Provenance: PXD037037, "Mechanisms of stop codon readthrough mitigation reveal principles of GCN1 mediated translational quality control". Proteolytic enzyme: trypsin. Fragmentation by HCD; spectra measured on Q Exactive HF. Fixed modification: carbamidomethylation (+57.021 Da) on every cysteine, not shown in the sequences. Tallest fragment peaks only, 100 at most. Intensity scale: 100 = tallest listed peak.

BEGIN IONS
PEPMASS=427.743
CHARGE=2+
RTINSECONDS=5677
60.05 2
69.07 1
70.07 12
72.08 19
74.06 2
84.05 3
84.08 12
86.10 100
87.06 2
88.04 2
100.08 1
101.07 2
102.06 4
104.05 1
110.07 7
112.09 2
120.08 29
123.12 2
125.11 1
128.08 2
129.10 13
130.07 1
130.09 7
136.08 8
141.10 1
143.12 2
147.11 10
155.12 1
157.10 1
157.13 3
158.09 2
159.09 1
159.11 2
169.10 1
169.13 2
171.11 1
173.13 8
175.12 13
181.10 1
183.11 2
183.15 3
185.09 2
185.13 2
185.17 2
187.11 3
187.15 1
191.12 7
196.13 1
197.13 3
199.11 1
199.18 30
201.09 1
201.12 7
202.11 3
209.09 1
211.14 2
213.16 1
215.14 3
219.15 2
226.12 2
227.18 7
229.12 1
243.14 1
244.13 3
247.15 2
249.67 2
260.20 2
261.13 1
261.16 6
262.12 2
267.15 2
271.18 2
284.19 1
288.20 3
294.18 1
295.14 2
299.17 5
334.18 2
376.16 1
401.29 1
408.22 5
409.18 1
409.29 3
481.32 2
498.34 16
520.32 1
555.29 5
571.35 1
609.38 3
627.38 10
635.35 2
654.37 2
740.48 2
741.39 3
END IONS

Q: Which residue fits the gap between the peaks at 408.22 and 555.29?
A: It works out to 147.07, which fits phenylalanine (F) (residue mass 147.07).

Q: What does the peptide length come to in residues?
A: Residue count: 7.

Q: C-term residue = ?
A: Lysine, K.

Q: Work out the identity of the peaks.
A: imm(L/I) = 86.10; imm(F) = 120.08; imm(V) = 72.08; y1-H2O = 129.10; imm(K-NH3) = 84.08; y1 = 147.11; a2 = 173.13; y1-NH3 = 130.09; b2 = 201.12; y2 = 261.16; y4 = 555.29; y3 = 408.22; y6 = 741.39; SV internal = 187.11; y2-NH3 = 244.13; b2-H2O = 183.11; FF-CO internal = 267.15; FF internal = 295.14; SV-CO internal = 159.11; SVF internal = 334.18; VF-CO internal = 219.15; VF internal = 247.15; imm(S) = 60.05; imm(N) = 87.06; FN internal = 262.12; SV-H2O internal = 169.10

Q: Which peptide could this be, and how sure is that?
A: LSVFFNK - 99%

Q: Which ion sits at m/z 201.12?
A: m/z: 201.12 | Ion: b2 | Description: the first 2 residues (LS), charge 1+